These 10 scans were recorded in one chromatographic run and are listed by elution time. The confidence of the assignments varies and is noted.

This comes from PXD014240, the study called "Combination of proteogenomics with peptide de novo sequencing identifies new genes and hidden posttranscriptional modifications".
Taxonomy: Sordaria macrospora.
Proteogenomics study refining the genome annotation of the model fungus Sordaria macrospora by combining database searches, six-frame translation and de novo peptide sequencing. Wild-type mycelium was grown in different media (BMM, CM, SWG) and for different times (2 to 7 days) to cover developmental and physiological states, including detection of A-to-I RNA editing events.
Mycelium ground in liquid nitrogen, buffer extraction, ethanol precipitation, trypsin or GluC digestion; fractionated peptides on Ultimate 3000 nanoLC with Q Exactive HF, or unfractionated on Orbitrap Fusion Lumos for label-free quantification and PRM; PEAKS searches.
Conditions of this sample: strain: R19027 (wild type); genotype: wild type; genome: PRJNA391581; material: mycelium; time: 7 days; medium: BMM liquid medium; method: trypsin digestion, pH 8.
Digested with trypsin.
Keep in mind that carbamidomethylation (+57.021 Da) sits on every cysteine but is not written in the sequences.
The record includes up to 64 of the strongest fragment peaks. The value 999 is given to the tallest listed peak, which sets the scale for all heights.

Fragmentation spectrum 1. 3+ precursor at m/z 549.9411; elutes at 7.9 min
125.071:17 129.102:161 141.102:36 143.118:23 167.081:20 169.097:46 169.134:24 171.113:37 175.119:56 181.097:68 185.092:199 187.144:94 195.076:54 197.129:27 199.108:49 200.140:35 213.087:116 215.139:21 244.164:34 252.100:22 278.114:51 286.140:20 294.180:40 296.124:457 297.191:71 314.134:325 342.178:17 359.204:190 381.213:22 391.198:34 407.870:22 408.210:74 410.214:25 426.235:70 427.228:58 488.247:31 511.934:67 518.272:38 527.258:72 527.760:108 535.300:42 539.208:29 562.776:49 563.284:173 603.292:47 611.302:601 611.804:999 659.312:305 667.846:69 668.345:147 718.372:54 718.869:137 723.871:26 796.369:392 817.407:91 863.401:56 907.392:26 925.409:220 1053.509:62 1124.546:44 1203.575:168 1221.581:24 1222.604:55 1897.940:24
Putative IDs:
1) DPTLPAKEHGNEPSR: almost certain, 99%
Marked peaks: 175.119 y1; 359.204 y3; 488.247 y4; 659.312 y6; 796.369 y7; 925.409 y8; 1053.509 y9; 527.258 y9^2; 1124.546 y10; 562.776 y10^2; 611.302 y11^2; 667.846 y12^2; 718.372 y13^2; 213.087 b2; 314.134 b3; 342.178 y3-NH3; 195.076 b2-H2O; 296.124 b3-H2O; 185.092 a2; 286.140 a3; 141.102 int(PA-CO); 169.097 int(PA); 171.113 int(PT-CO); 181.097 int(PT-H2O); 187.144 int(TL-CO); 197.129 int(TL-H2O); 199.108 int(PT); 200.140 int(AK); 215.139 int(TL); 297.191 int(PAK); 426.235 int(PAKE)

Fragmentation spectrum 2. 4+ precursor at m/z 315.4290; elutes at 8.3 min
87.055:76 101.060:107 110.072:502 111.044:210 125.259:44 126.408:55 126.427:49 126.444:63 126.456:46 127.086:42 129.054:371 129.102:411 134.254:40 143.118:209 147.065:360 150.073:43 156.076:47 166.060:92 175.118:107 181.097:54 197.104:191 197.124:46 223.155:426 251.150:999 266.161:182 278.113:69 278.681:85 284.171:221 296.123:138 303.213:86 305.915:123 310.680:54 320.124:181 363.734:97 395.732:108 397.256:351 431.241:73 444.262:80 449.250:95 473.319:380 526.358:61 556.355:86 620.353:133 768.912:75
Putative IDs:
1) NEKPGLM(+15.99)GLKR: highly likely, 90%
Marked peaks: 175.118 y1; 303.213 y2; 473.319 y4; 620.353 y5; 310.680 y5^2; 395.732 y7^2; 444.262 y8^2; 556.355 y5-CH4SO; 278.681 y5-CH4SO^2; 363.734 y7-CH4SO^2; 87.055 a1

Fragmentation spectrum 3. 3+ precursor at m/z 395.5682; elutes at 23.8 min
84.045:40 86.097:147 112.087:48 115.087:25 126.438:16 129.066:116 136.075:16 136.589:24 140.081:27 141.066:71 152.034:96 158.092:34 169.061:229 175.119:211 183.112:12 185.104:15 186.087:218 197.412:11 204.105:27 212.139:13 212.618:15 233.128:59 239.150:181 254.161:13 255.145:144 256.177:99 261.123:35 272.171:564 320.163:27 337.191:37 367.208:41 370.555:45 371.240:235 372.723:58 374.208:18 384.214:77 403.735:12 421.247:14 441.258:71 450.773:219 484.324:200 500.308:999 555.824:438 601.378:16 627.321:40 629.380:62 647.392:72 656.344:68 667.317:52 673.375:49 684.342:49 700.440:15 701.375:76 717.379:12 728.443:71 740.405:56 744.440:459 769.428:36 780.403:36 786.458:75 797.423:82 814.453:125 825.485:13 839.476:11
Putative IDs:
1) GQVRPYLVPR: almost certain, 99%
Marked peaks: 175.119 y1; 272.171 y2; 136.589 y2^2; 371.240 y3; 484.324 y4; 647.392 y5; 744.440 y6; 372.723 y6^2; 450.773 y7^2; 500.308 y8^2; 186.087 b2; 441.258 b4; 701.375 b6; 814.453 b7; 254.161 y2-H2O; 255.145 y2-NH3; 555.824 y9-NH3^2; 169.061 b2-NH3; 212.618 b4-NH3^2; 684.342 b6-NH3; 797.423 b7-NH3; 158.092 a2; 673.375 a6; 786.458 a7; 233.128 int(PY-CO); 256.177 int(VR); 261.123 int(PY); 374.208 int(PYL); 84.045 imm(Q-NH3); 86.097 imm(L/I); 112.087 imm(R-NH3); 136.075 imm(Y)

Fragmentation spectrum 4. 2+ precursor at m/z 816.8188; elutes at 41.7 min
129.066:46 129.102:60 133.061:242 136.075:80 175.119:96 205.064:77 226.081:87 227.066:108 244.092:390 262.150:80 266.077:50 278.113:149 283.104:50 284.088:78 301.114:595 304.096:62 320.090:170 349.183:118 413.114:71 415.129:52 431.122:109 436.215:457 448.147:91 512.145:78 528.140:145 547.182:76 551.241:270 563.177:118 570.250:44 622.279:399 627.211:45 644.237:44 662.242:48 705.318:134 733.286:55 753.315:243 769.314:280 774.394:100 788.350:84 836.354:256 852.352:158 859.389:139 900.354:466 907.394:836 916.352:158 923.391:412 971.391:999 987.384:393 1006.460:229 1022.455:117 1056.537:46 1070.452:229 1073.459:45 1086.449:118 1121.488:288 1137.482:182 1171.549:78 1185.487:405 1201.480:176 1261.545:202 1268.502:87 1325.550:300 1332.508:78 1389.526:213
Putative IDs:
1) DQGM(+15.99)DVAMM(+15.99)ADSSSR: more likely than not, 70%
2) DQGM(+15.99)DVAM(+15.99)MADSSSR: less likely, 30%
Marked peaks (first sequence): 175.119 y1; 262.150 y2; 349.183 y3; 436.215 y4; 551.241 y5; 622.279 y6; 769.314 y7; 900.354 y8; 971.391 y9; 1070.452 y10; 1185.487 y11; 244.092 b2; 301.114 b3; 448.147 b4; 563.177 b5; 662.242 b6; 733.286 b7; 705.318 y7-CH4SO; 836.354 y8-CH4SO; 907.394 y9-CH4SO; 1006.460 y10-CH4SO; 1121.488 y11-CH4SO; 1325.550 y13-CH4SO; 226.081 b2-H2O; 227.066 b2-NH3; 283.104 b3-H2O; 284.088 b3-NH3; 431.122 b4-NH3; 644.237 b6-H2O; 205.064 int(GM(+15.99)); 320.090 int(GM(+15.99)D)

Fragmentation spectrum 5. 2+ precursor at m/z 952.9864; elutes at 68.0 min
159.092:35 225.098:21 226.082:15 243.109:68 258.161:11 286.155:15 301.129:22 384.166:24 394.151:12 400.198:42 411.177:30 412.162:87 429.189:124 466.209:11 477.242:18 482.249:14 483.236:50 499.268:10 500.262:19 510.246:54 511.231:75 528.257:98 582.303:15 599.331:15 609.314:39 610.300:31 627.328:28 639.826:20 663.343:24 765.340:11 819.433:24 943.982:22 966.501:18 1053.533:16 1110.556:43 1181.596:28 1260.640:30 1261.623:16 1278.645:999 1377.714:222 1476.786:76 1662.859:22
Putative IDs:
1) QNWVVPAGSFGVSVGASSR: almost certain, 99%
Marked peaks: 477.242 y5; 663.343 y7; 819.433 y9; 966.501 y10; 1053.533 y11; 1110.556 y12; 1181.596 y13; 1278.645 y14; 639.826 y14^2; 1377.714 y15; 1476.786 y16; 1662.859 y17; 243.109 b2; 429.189 b3; 528.257 b4; 627.328 b5; 1260.640 y14-H2O; 1261.623 y14-NH3; 225.098 b2-H2O; 226.082 b2-NH3; 411.177 b3-H2O; 412.162 b3-NH3; 510.246 b4-H2O; 511.231 b4-NH3; 609.314 b5-H2O; 610.300 b5-NH3; 500.262 a4; 599.331 a5; 943.982 parent-H2O^2; 258.161 int(WV-CO); 286.155 int(WV); 301.129 int(NW); 400.198 int(NWV); 499.268 int(NWVV); 159.092 imm(W)

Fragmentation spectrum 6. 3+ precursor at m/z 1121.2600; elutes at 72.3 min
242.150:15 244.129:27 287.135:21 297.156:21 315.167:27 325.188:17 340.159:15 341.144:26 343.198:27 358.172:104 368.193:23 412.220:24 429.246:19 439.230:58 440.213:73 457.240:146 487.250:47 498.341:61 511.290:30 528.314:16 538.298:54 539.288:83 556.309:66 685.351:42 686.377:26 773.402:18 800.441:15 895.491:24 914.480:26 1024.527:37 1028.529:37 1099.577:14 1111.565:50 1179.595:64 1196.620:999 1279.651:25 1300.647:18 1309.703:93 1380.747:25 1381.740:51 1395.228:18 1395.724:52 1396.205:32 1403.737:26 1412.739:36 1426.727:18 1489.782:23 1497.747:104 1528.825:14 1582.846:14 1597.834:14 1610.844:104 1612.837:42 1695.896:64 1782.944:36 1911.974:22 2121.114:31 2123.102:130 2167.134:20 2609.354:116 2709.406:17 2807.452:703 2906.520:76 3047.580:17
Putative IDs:
1) VNTAAVPTPSSSKPIESPAFAIPANNNGMPLIR: highly likely, 90%
Marked peaks: 498.341 y4; 800.441 y7; 914.480 y8; 1028.529 y9; 1099.577 y10; 1196.620 y11; 1309.703 y12; 1380.747 y13; 1695.896 y16; 1782.944 y17; 1911.974 y18; 2709.406 y26; 1403.737 y27^2; 3047.580 y30; 315.167 b3; 457.240 b5; 556.309 b6; 1179.595 y11-NH3; 1395.228 y27-NH3^2; 297.156 b3-H2O; 368.193 b4-H2O; 439.230 b5-H2O; 440.213 b5-NH3; 538.298 b6-H2O; 539.288 b6-NH3; 429.246 a5; 528.314 a6; 242.150 int(AAV); 244.129 int(TAA); 287.135 int(NTA); 343.198 int(TAAV); 358.172 int(NTAA); 487.250 int(PSSSK); 1395.724 y27-NH3^2 13C

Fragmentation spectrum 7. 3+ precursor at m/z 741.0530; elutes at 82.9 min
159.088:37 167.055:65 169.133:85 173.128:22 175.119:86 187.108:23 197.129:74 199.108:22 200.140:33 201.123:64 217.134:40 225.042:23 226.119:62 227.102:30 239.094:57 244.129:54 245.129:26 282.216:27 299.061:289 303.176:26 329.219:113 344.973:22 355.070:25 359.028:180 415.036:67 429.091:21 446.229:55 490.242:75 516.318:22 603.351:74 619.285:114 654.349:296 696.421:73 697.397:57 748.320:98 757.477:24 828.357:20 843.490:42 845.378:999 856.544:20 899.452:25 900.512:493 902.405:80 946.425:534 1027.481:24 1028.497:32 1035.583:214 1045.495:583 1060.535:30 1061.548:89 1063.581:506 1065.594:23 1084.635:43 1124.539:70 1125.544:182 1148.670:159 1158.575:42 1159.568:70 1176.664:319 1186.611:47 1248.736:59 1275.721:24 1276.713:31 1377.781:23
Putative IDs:
1) VMRPVLFGYIVTPEEWER: almost certain, 99%
Marked peaks: 175.119 y1; 490.242 y3; 619.285 y4; 748.320 y5; 845.378 y6; 946.425 y7; 1045.495 y8; 1158.575 y9; 1061.548 y17^2; 696.421 b6; 843.490 b7; 900.512 b8; 1063.581 b9; 1176.664 b10; 1275.721 b11; 828.357 y6-NH3; 1027.481 y8-H2O; 1035.583 a9; 1148.670 a10; 169.133 int(PV-CO); 173.128 int(VT-CO); 197.129 int(PV); 199.108 int(TP); 201.123 int(VT); 227.102 int(PE); 1276.713 b11 13C

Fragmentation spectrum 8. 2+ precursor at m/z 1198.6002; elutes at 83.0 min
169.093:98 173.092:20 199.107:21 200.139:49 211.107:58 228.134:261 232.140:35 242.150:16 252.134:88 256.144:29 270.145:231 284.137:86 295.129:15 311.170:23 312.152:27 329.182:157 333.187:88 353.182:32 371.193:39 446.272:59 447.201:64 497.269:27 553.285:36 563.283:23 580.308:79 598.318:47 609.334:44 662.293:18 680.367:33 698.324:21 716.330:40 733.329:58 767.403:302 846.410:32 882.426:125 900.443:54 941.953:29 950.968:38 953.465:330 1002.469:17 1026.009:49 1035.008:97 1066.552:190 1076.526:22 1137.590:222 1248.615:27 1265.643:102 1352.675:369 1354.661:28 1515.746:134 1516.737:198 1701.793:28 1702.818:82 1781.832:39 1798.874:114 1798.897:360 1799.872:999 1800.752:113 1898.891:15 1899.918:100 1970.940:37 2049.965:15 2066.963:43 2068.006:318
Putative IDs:
1) NLTPATPWYSQAIADSAYITGR: almost certain, 99%
Marked peaks: 232.140 y2; 333.187 y3; 446.272 y4; 609.334 y5; 680.367 y6; 767.403 y7; 882.426 y8; 953.465 y9; 1066.552 y10; 1137.590 y11; 1265.643 y12; 1352.675 y13; 1515.746 y14; 1798.874 y16; 1899.918 y17; 1970.940 y18; 2068.006 y19; 228.134 b2; 329.182 b3; 497.269 b5; 598.318 b6; 1248.615 y12-NH3; 1781.832 y16-NH3; 941.953 y17-NH3^2; 1076.526 y20-NH3^2; 211.107 b2-NH3; 311.170 b3-H2O; 312.152 b3-NH3; 580.308 b6-H2O; 200.139 a2; 173.092 int(AT); 199.107 int(TP); 252.134 int(TPA-H2O); 256.144 int(PW-CO); 270.145 int(TPA); 284.137 int(PW); 371.193 int(TPAT); 447.201 int(PWY); 662.293 int(PWYSQ); 733.329 int(PWYSQA); 1516.737 y14 13C

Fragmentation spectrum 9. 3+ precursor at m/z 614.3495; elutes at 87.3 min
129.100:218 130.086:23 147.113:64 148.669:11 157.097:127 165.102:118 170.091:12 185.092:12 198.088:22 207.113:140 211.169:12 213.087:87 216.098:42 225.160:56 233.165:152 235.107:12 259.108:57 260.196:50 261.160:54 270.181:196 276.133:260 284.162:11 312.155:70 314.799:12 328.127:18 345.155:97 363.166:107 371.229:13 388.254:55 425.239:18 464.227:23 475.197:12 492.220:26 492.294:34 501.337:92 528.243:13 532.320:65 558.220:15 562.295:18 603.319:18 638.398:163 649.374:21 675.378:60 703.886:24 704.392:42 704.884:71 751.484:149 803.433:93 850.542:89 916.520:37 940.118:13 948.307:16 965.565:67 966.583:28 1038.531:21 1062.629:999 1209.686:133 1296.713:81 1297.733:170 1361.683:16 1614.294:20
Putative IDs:
1) GVIFQSFPDVLHLQLK: almost certain, 99%
Marked peaks: 147.113 y1; 260.196 y2; 388.254 y3; 501.337 y4; 638.398 y5; 751.484 y6; 850.542 y7; 965.565 y8; 1062.629 y9; 1209.686 y10; 1296.713 y11; 157.097 b2; 270.181 b3; 130.086 y1-NH3; 371.229 y3-NH3; 703.886 y12-H2O^2; 704.392 y12-NH3^2; 129.100 a2; 185.092 int(PD-CO); 198.088 int(QS-H2O); 207.113 int(SF-CO); 213.087 int(PD); 216.098 int(QS); 233.165 int(IF-CO); 235.107 int(SF); 261.160 int(IF); 276.133 int(FQ); 312.155 int(PDV); 345.155 int(FQS-H2O); 363.166 int(FQS); 425.239 int(PDVL); 492.294 int(LHLQ); 562.295 int(PDVLH); 675.378 int(PDVLHL)

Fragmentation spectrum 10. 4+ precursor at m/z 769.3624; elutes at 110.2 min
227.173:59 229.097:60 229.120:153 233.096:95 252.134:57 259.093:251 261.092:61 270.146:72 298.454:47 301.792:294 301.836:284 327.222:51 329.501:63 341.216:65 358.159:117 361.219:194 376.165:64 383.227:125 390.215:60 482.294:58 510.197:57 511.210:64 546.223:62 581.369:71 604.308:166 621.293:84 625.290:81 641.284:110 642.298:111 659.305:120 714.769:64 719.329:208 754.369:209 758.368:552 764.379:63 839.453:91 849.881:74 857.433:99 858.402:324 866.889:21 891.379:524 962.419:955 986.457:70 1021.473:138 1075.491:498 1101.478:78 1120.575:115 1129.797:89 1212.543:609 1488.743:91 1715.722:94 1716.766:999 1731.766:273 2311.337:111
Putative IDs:
1) EM(+15.99)PTAIVVEEMIPMFQHLAGDDQDSVR: highly likely, 90%
Marked peaks: 361.219 y3; 604.308 y5; 719.329 y6; 891.379 y8; 962.419 y9; 1075.491 y10; 1212.543 y11; 858.402 y15^2; 546.223 b5; 659.305 b6; 758.368 b7; 857.433 b8; 849.881 y15-NH3^2; 641.284 b6-H2O; 229.120 int(VE); 233.096 int(EM-CO); 252.134 int(PTA-H2O); 259.093 int(EE); 261.092 int(EM); 270.146 int(PTA); 358.159 int(VEE); 383.227 int(PTAI); 482.294 int(PTAIV); 581.369 int(PTAIVV); 754.369 int(PMFQHL)